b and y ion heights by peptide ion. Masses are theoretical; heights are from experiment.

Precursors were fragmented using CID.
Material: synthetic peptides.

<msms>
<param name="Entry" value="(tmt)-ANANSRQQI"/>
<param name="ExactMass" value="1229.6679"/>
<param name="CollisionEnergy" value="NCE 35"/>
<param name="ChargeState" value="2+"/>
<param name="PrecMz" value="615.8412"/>
<peak_mz>971.522 930.475 843.463 816.432 745.395 687.362 631.352 600.330 550.294 544.320 486.287 465.741 422.235 415.250 408.720 388.219 373.201 301.207</peak_mz>
<intensity>30 310 170 150 50 140 30 260 999 70 290 20 370 170 70 20 20 170</intensity>
<annotation>"b7" "y8" "b6" "y7" "y6" "b5" "y5" "b4" "b8(2+)" "y4" "b3" "y8(2+)" "b6(2+)" "b2" "y7(2+)" "y3" "y6(2+)" "b1"</annotation>
</msms>

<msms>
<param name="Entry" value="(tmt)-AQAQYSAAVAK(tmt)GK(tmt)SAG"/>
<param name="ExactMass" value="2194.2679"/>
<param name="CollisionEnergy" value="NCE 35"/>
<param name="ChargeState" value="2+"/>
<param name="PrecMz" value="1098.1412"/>
<peak_mz>1895.075 1767.016 1695.979 1604.916 1567.921 1547.895 1404.858 1317.825 1246.788 1190.637 1175.751 1119.600 1076.683 1060.625 1025.107 1020.531 1005.646 981.591 949.494 948.041 884.012 878.457 848.493 802.962 791.425 784.464 774.451 702.932 659.416 648.388 628.362 623.898 591.366 588.379 500.303 429.266</peak_mz>
<intensity>79 92 145 39 408 210 486 302 394 263 408 329 723 710 605 999 579 868 473 329 66 368 105 171 315 210 184 105 79 447 368 79 39 66 263 184</intensity>
<annotation>"y15" "y14" "y13" "b12" "y12" "b11" "y11" "y10" "y9" "b10" "y8" "b9" "y7" "b15(2+)" "b14(2+)" "b8" "y6" "b13(2+)" "b7" "y15(2+)" "y14(2+)" "b6" "y13(2+)" "b12(2+)" "b5" "y12(2+)" "b11(2+)" "y11(2+)" "y10(2+)" "y5" "b4" "y9(2+)" "y4" "y8(2+)" "b3" "b2"</annotation>
</msms>

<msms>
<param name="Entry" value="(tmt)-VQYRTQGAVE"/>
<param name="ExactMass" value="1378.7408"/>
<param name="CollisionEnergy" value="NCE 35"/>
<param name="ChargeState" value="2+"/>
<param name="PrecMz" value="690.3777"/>
<peak_mz>1232.695 1133.626 1062.589 1051.517 1005.568 923.458 877.509 776.462 760.395 620.361 616.851 604.294 567.317 531.798 526.262 503.246 462.233 457.297 439.258 375.187 329.239 318.166 247.129</peak_mz>
<intensity>55 133 33 300 55 111 67 78 144 155 733 144 999 200 44 211 22 133 33 22 122 22 22</intensity>
<annotation>"b9" "b8" "b7" "y9" "b6" "y8" "b5" "b4" "y7" "b3" "b9(2+)" "y6" "b8(2+)" "b7(2+)" "y9(2+)" "y5" "y8(2+)" "b2" "b5(2+)" "y4" "b1" "y3" "y2"</annotation>
</msms>

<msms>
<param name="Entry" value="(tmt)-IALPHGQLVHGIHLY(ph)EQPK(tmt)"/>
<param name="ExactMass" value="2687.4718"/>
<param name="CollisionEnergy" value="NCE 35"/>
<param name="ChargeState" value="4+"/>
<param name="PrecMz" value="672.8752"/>
<peak_mz>1223.602 1158.720 1157.109 1108.583 1086.543 1081.559 1059.651 1044.553 1033.033 980.032 973.459 964.503 946.567 871.963 858.517 818.509 815.421 801.975 782.749 771.742 765.887 761.487 739.391 733.446 730.430 721.375 697.358 696.705 689.024 676.904 653.690 648.393 643.338 624.428 612.305 601.387 579.863 572.681 543.775 534.986 530.329 527.375 473.328 465.241 451.605 414.291 409.758 381.247 376.276 343.254 237.168</peak_mz>
<intensity>20 30 10 50 60 10 40 70 20 10 110 330 20 160 60 30 210 280 30 20 270 90 799 380 260 50 430 130 30 100 280 340 70 60 170 70 100 170 60 370 340 290 999 20 20 70 110 110 80 20 20</intensity>
<annotation>"y7" "b9" "b18(2+)" "b17(2+)" "y6" "y16(2+)" "b8" "b16(2+)" "y15(2+)" "b15(2+)" "y5" "y14(2+)" "b7" "y12(2+)" "b14(2+)" "b6" "y11(2+)" "b13(2+)" "y18(3+)" "b18(3+)" "y10(2+)" "b5" "b17(3+)" "b12(2+)" "y4" "y16(3+)" "y9(2+)" "b16(3+)" "y15(3+)" "b11(2+)" "b15(3+)" "b10(2+)" "y14(3+)" "b4" "y7(2+)" "y3" "b9(2+)" "b14(3+)" "y6(2+)" "b13(3+)" "b8(2+)" "b3" "y2" "y9(3+)" "b11(3+)" "b2" "b6(2+)" "b5(2+)" "y1" "b1" "y2(2+)"</annotation>
</msms>

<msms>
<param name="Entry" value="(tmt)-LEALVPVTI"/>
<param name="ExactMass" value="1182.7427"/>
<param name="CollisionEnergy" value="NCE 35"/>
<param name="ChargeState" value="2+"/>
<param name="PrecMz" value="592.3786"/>
<peak_mz>951.608 755.486 656.418 528.339 429.271 233.150</peak_mz>
<intensity>120 999 30 30 779 60</intensity>
<annotation>"b7" "b5" "b4" "y5" "y4" "y2"</annotation>
</msms>

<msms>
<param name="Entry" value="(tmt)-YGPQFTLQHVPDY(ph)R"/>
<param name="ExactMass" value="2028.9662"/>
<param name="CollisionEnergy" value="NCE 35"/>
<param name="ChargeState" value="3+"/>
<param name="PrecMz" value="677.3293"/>
<peak_mz>1301.684 1208.546 1164.625 1107.498 1036.567 994.414 928.435 923.482 866.356 822.435 819.377 806.920 790.867 749.406 742.340 729.297 700.880 651.346 630.228 604.777 554.253 547.308 533.176 497.711 450.255 433.681 418.149 393.234 365.152 315.618 209.578</peak_mz>
<intensity>10 10 320 20 150 20 110 140 260 120 40 999 50 40 20 310 919 689 919 240 80 160 100 30 90 60 959 50 30 20 10</intensity>
<annotation>"b9" "y9" "b8" "y8" "b7" "y7" "b13(2+)" "b6" "y6" "b5" "y13(2+)" "b12(2+)" "y12(2+)" "b11(2+)" "y11(2+)" "y5" "b10(2+)" "b9(2+)" "y4" "y9(2+)" "y8(2+)" "b3" "y3" "y7(2+)" "b2" "y6(2+)" "y2" "b1" "y5(2+)" "y4(2+)" "y2(2+)"</annotation>
</msms>

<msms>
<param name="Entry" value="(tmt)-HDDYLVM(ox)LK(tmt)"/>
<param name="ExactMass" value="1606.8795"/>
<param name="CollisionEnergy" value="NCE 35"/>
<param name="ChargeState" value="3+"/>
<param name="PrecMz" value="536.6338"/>
<peak_mz>972.499 873.430 760.346 735.464 636.395 616.813 597.283 560.271 506.309 489.360 486.753 437.219 424.777 380.677 376.276 368.235 367.229 318.701</peak_mz>
<intensity>190 340 110 90 729 549 20 999 30 609 679 460 60 70 779 430 20 330</intensity>
<annotation>"b6" "b5" "b4" "y4" "y3" "b8(2+)" "b3" "b7(2+)" "y6(2+)" "y2" "b6(2+)" "b5(2+)" "y5(2+)" "b4(2+)" "y1" "y4(2+)" "b1" "y3(2+)"</annotation>
</msms>

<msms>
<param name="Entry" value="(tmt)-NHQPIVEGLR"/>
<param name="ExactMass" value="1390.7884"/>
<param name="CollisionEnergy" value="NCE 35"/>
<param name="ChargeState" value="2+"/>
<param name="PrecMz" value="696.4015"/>
<peak_mz>1217.684 1104.600 1048.590 1047.578 918.536 911.531 819.467 783.472 706.383 686.420 609.331 573.336 552.804 524.293 481.272 474.267 459.772 456.269 410.237 345.224 344.213 343.713</peak_mz>
<intensity>130 30 420 320 140 240 100 999 20 30 839 70 210 60 270 70 70 10 100 380 230 10</intensity>
<annotation>"b9" "b8" "y9" "b7" "b6" "y8" "b5" "y7" "b4" "y6" "b3" "y5" "b8(2+)" "b7(2+)" "b2" "y4" "b6(2+)" "y8(2+)" "b5(2+)" "y3" "b1" "y6(2+)"</annotation>
</msms>

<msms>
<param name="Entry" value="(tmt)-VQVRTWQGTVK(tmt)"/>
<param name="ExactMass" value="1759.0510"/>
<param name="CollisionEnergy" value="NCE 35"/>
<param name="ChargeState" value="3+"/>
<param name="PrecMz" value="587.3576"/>
<peak_mz>1384.790 1285.721 1184.674 1127.652 1048.599 999.594 947.551 813.514 761.472 716.417 712.467 692.899 652.388 643.364 633.413 602.854 592.841 576.392 564.330 556.366 524.803 500.301 475.344 474.279 457.297 407.261 381.240 376.276 356.737 329.239</peak_mz>
<intensity>49 24 12 37 97 24 146 24 171 999 12 353 134 268 950 73 12 280 292 219 12 85 317 37 292 110 12 695 195 219</intensity>
<annotation>"b10" "b9" "b8" "b7" "y7" "b6" "y6" "b5" "y5" "y10(2+)" "b4" "b10(2+)" "y9(2+)" "b9(2+)" "y4" "y8(2+)" "b8(2+)" "y3" "b7(2+)" "b3" "y7(2+)" "b6(2+)" "y2" "y6(2+)" "b2" "b5(2+)" "y5(2+)" "y1" "b4(2+)" "b1"</annotation>
</msms>

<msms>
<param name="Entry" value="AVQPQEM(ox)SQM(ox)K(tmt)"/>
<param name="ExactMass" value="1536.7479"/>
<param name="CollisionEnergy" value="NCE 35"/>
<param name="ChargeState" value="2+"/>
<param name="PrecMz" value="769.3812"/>
<peak_mz>1239.591 1015.451 1014.480 887.393 885.437 738.402 684.328 653.325 651.370 620.299 523.311 376.276 299.171</peak_mz>
<intensity>90 20 20 10 20 90 160 20 10 999 20 20 20</intensity>
<annotation>"y8" "b9" "y6" "b8" "y5" "y4" "y9(2+)" "b6" "y3" "y8(2+)" "y2" "y1" "b3"</annotation>
</msms>

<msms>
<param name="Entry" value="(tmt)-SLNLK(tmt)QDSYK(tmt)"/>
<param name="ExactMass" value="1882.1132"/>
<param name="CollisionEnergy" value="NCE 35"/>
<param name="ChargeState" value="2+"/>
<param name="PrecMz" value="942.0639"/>
<peak_mz>1566.926 1507.852 1453.842 1344.789 1339.799 1257.757 1226.714 1142.730 1014.671 869.457 783.966 754.430 741.398 727.424 672.898 670.403 657.413 629.382 626.371 613.861 571.869 544.329 539.339 507.839 430.286 376.276 317.202</peak_mz>
<intensity>30 110 70 50 60 999 120 80 180 140 90 160 110 80 30 40 60 350 999 40 20 100 50 20 50 180 30</intensity>
<annotation>"y9" "b9" "y8" "b8" "y7" "b7" "y6" "b6" "b5" "y5" "y9(2+)" "b9(2+)" "y4" "y8(2+)" "b8(2+)" "y7(2+)" "b4" "b7(2+)" "y3" "y6(2+)" "b6(2+)" "b3" "y2" "b5(2+)" "b2" "y1" "b1"</annotation>
</msms>

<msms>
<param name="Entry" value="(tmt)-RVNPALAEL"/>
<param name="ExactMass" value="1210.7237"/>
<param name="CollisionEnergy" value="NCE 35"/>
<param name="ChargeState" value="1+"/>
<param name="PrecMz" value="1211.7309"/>
<peak_mz>1080.636 951.594 880.557 767.473 696.435 613.356 599.383 485.340 386.271</peak_mz>
<intensity>999 190 120 60 20 30 160 40 70</intensity>
<annotation>"b8" "b7" "b6" "b5" "b4" "y6" "b3" "b2" "b1"</annotation>
</msms>

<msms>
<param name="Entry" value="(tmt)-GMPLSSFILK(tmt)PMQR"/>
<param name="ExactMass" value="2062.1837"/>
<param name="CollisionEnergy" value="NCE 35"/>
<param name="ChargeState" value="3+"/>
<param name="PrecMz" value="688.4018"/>
<peak_mz>1348.797 1261.765 1175.670 1114.697 1062.586 1001.613 949.501 945.043 888.529 881.014 823.487 815.494 802.433 774.960 766.967 718.418 715.401 674.902 631.386 628.369 557.852 531.271 515.285 501.310 444.768 434.218 418.232 287.192 266.139</peak_mz>
<intensity>22 43 76 109 119 271 163 261 358 109 749 11 217 76 999 130 98 98 152 185 358 727 87 98 163 22 337 195 11</intensity>
<annotation>"y9" "y8" "b9" "y7" "b8" "y6" "b7" "b13(2+)" "y5" "b12(2+)" "y12(2+)" "b11(2+)" "b6" "y11(2+)" "b10(2+)" "y10(2+)" "b5" "y9(2+)" "y8(2+)" "b4" "y7(2+)" "y4" "b3" "y6(2+)" "y5(2+)" "y3" "b2" "b1" "y4(2+)"</annotation>
</msms>

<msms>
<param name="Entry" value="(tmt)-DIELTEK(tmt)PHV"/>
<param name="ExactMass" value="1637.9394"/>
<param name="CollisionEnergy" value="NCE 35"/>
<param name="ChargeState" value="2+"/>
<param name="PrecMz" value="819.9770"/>
<peak_mz>1294.757 1287.756 1181.673 1052.630 939.546 930.498 838.498 801.456 761.438 709.456 700.408 692.908 647.882 644.382 591.340 587.324 526.819 458.281 352.198 345.197 255.145</peak_mz>
<intensity>110 280 80 200 170 220 50 130 909 180 180 110 50 999 10 340 10 80 140 190 20</intensity>
<annotation>"y9" "b7" "y8" "y7" "y6" "b6" "y5" "b5" "b9(2+)" "y4" "b4" "b8(2+)" "y9(2+)" "b7(2+)" "y8(2+)" "b3" "y7(2+)" "b2" "y3" "b1" "y2"</annotation>
</msms>